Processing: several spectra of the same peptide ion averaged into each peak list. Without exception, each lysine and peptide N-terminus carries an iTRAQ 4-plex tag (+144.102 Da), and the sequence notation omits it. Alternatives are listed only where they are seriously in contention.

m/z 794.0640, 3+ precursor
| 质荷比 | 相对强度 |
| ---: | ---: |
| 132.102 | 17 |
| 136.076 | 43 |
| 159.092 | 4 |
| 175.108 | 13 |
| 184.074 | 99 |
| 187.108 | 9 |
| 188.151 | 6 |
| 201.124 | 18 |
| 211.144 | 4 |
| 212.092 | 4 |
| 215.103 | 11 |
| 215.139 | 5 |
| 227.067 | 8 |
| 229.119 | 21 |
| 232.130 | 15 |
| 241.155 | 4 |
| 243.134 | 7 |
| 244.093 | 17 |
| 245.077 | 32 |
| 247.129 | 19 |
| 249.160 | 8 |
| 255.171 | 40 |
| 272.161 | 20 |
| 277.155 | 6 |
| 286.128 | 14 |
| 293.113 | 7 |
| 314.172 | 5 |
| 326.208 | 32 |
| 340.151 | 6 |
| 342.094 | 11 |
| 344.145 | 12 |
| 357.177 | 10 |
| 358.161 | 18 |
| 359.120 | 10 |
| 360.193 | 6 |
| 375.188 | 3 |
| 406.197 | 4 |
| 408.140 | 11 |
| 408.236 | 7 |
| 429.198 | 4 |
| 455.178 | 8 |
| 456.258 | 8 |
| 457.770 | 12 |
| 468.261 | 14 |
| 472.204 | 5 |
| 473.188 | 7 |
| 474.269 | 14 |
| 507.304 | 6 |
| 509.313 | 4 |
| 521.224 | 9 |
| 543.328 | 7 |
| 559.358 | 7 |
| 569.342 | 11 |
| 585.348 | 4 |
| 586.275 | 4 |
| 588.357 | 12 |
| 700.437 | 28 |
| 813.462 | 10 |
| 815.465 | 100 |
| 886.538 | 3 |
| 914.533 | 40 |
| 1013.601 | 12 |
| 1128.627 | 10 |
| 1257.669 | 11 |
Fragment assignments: 132.10: y1, 247.13: y2, 375.19: y3, 474.27: b3, 700.44: b5, 815.47: b6, 914.53: b7, 1013.60: b8, 1128.63: b9, 1257.67: b10, 229.12: y2-H2O, 357.18: y3-H2O, 358.16: y3-NH3, 472.20: y4-H2O, 473.19: y4-NH3, 586.28: y5-NH3, 456.26: b3-H2O, 569.34: b4-H2O, 886.54: a7, 187.11: int. DV-CO, 215.10: int. DV, 215.14: int. TL, 227.07: int. DE-H2O, 243.13: int. LE, 244.09: int. DQ, 245.08: int. DE, 249.16: int. YL-CO, 277.16: int. YL, 293.11: int. EY, 314.17: int. DVV, 344.15: int. VDE, 359.12: int. DQD, 406.20: int. EYL, 408.14: int. DEY, 429.20: int. DVVD, 521.22: int. DEYL, 136.08: immonium Y
Assignment: LDTLIDVVDEYLEDLDQDL [high]
Mods: only the fixed ones; Chemical formula: C102[13C]3H166N21[15N]O40; Calculated mass: 2379.1703 Da; Explained intensity: 59%; Bond coverage: 10 of 18; Residues the ladder does not order: L1-T3, Y11-D16

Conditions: Sample species: Plasmodium falciparum. Fragmentation used: HCD.